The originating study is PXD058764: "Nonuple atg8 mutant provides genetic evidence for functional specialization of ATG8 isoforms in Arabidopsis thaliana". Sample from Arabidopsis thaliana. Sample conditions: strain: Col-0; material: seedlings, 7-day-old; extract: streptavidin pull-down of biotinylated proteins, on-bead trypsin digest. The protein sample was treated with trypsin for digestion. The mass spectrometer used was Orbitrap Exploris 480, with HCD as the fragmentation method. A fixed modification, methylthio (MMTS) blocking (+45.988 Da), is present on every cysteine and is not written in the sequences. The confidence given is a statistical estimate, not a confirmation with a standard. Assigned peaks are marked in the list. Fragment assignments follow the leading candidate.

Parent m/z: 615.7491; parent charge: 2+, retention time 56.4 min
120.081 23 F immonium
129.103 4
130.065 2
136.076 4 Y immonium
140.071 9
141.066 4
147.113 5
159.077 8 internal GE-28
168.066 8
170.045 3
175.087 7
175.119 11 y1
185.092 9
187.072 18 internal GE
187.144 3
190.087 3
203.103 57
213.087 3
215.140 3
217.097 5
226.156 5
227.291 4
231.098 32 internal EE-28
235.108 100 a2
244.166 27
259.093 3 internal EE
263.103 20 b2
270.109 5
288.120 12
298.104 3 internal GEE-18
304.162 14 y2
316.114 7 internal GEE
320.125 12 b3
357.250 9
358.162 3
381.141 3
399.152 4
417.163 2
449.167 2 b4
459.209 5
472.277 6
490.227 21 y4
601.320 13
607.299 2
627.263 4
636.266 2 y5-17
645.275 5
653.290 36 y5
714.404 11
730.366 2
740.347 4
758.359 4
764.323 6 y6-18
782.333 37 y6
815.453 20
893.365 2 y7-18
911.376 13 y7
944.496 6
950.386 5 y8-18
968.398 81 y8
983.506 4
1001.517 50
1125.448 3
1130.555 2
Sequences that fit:
- DFGEEYGEER, firm, 99%
Mods: none
Formula: C52H71N13O22
Calculated monoisotopic mass: 1229.4837 Da
Precursor error: -0.0 ppm
Explained intensity: 58%
Bonds covered: 7 of 9
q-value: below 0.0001
Measured neutral mass: 1229.484 Da
Order not shown by the fragments: D1-F2, G7-E8